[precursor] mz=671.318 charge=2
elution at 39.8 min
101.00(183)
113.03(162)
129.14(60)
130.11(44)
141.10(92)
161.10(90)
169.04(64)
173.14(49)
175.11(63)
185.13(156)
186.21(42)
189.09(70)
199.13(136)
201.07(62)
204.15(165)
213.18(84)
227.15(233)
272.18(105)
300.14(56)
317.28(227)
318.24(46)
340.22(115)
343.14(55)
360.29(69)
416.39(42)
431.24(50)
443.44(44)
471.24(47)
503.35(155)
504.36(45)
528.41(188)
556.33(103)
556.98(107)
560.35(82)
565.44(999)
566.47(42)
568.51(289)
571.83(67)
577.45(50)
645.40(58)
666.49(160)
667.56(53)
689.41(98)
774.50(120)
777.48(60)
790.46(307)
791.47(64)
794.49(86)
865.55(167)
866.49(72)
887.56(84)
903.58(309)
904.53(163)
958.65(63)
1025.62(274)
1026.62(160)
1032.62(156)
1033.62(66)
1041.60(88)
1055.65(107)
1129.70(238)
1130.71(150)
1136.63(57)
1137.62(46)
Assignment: GMQC[+57.0215]AQYSVLGK
P(correct): 0.99
Modifications: carbamidomethylation on C4; Molecular formula: C56H92N16O18S2; Monoisotopic mass: 1340.6217 Da; Matched intensity: 30%; Species: Toxoplasma gondii; Precursor neutral mass: 1340.621 Da; Residues the ladder does not order: G1-M2, V9-L10, G11-K12
Marked peaks: 568.51 = y10-H2O(2+); 1025.62 = y9; 317.28 = y3 or b3; 865.55 = y8; 204.15 = y2; 666.49 = y6; 1026.62 = y9 13C; 503.35 = y5; 161.10 = a2; 794.49 = y7; 866.49 = y8 13C; 189.09 = b2; 777.48 = y7-NH3; 129.14 = y1-H2O; 1136.63 = y10-NH3; 300.14 = b3-NH3; 667.56 = y6 13C; 577.45 = y10(2+); 1137.62 = y10-NH3 13C; 504.36 = y5 13C; 416.39 = y4

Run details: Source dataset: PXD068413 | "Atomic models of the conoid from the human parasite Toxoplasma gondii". Source organism: Toxoplasma gondii. Proteins were proteolysed with trypsin. Acquisition instrument: Orbitrap Eclipse. The fragment scans are low resolution (about ±0.5 m/z).